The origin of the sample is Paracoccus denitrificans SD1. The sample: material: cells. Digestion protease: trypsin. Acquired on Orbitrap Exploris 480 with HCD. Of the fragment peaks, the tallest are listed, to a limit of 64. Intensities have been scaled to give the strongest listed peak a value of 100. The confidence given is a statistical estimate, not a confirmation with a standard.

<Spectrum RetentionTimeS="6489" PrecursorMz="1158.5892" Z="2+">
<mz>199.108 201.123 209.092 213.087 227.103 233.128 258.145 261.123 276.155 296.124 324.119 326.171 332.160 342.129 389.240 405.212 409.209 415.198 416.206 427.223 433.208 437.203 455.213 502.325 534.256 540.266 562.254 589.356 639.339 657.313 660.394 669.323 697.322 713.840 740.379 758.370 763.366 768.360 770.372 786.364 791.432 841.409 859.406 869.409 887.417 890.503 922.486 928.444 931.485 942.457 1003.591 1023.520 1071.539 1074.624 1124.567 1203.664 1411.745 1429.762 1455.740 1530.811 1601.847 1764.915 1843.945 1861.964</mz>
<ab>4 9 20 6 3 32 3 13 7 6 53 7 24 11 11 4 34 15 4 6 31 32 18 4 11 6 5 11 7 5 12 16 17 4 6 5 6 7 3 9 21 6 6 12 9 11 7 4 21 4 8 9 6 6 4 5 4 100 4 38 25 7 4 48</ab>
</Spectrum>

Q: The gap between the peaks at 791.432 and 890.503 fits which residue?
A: The residue mass of valine (V) is 99.068, which matches the gap of 99.071.

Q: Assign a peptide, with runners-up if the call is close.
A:
* EPDLPYATPEEALVMASIIEK, 0.99

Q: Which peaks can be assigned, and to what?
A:
276.155  y2 +EK
389.240  y3 +I
502.325  y4 +I
589.356  y5 +S
660.394  y6 +A
791.432  y7 +M
890.503  y8 +V
1003.591  y9 +L
1074.624  y10 +A
1203.664  y11 +E
1429.762  y13 +PE
1530.811  y14 +T
1601.847  y15 +A
1764.915  y16 +Y
1861.964  y17 +P
931.485  y17^2
227.103  b2 +EP
342.129  b3 +D
455.213  b4 +L
786.364  b7 +PYA
887.417  b8 +T
258.145  y2-H2O
1411.745  y13-H2O
1843.945  y17-H2O
922.486  y17-H2O^2
209.092  b2-H2O
324.119  b3-H2O
437.203  b4-H2O
534.256  b5-H2O
697.322  b6-H2O
768.360  b7-H2O
869.409  b8-H2O
199.108  a2
758.370  a7
201.123  int(SI)
213.087  int(PD)
233.128  int(PY-CO)
261.123  int(PY)
326.171  int(PDL)
332.160  int(PYA)
433.208  int(PYAT)
540.266  int(PEEAL)
639.339  int(PEEALV)

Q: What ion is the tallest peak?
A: m/z 1429.762, ion y13, the last 13 residues (PEEALVMASIIEK), charge 1+.